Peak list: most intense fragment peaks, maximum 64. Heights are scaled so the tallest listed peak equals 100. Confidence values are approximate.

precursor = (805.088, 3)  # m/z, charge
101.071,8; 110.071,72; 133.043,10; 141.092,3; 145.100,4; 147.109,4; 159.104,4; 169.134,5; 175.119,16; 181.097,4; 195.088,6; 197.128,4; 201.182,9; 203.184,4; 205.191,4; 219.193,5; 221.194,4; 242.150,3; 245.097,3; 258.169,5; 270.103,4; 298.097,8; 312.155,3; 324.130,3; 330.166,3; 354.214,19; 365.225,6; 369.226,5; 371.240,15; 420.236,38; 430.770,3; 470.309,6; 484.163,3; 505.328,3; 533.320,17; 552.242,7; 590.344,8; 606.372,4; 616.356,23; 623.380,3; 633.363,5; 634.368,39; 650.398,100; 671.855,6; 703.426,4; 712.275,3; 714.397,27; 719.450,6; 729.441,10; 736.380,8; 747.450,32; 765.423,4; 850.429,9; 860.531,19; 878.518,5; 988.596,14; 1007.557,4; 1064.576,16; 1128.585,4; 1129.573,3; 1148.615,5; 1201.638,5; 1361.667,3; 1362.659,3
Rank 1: [+304.2054]-DLTILQC[+57.0215]HGELDPM[+15.9949]VPVR 99%
PTMs: an iTRAQ 8-plex tag on the N-terminus, carbamidomethylation on C7 and oxidation on M14 | Formula: C97[13C]7H173N28[15N]O32S2 | Theoretical neutral mass: 2412.2448 Da | Bond coverage: 14 of 17 | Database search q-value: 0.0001 | Measured neutral mass: 2412.242 Da
Peak assignments:
101.071,8 = Q immonium; 110.071,72 = H immonium; 133.043,10 = C(cam) immonium; 141.092,3 = n/a; 145.100,4 = n/a; 147.109,4 = n/a; 159.104,4 = n/a; 169.134,5 = int VP-CO; 175.119,16 = y1; 181.097,4 = n/a; 195.088,6 = int HG; 197.128,4 = int VP; 201.182,9 = n/a; 203.184,4 = n/a; 205.191,4 = n/a; 219.193,5 = n/a; 221.194,4 = n/a; 242.150,3 = int LQ; 245.097,3 = int PM[+15.9949]; 258.169,5 = n/a; 270.103,4 = int C[+57.0215]H-CO; 298.097,8 = int C[+57.0215]H; 312.155,3 = n/a; 324.130,3 = int HGE; 330.166,3 = n/a; 354.214,19 = y3-NH3; 365.225,6 = n/a; 369.226,5 = n/a; 371.240,15 = y3; 420.236,38 = b1; 430.770,3 = n/a; 470.309,6 = y4; 484.163,3 = n/a; 505.328,3 = a2; 533.320,17 = b2; 552.242,7 = n/a; 590.344,8 = n/a; 606.372,4 = a3; 616.356,23 = b3-H2O; 623.380,3 = n/a; 633.363,5 = n/a; 634.368,39 = b3; 650.398,100 = y6-CH4SO; 671.855,6 = b9²⁺; 703.426,4 = n/a; 712.275,3 = n/a; 714.397,27 = y6; 719.450,6 = n/a; 729.441,10 = b4-H2O; 736.380,8 = b10²⁺; 747.450,32 = b4; 765.423,4 = y7-CH4SO; 850.429,9 = b12²⁺; 860.531,19 = b5; 878.518,5 = n/a; 988.596,14 = b6; 1007.557,4 = n/a; 1064.576,16 = y10-CH4SO; 1128.585,4 = y10; 1129.573,3 = n/a; 1148.615,5 = b7; 1201.638,5 = n/a; 1361.667,3 = n/a; 1362.659,3 = n/a

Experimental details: Sample origin: Capra hircus. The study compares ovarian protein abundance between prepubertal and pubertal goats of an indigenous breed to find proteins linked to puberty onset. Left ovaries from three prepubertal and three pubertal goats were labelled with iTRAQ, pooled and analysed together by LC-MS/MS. Recorded for this sample: strain: Anhui white goat; material: ovary; itraq mix: prepubertal and pubertal ovaries. The peptides result from digestion with trypsin. The spectra were recorded on Q Exactive HF.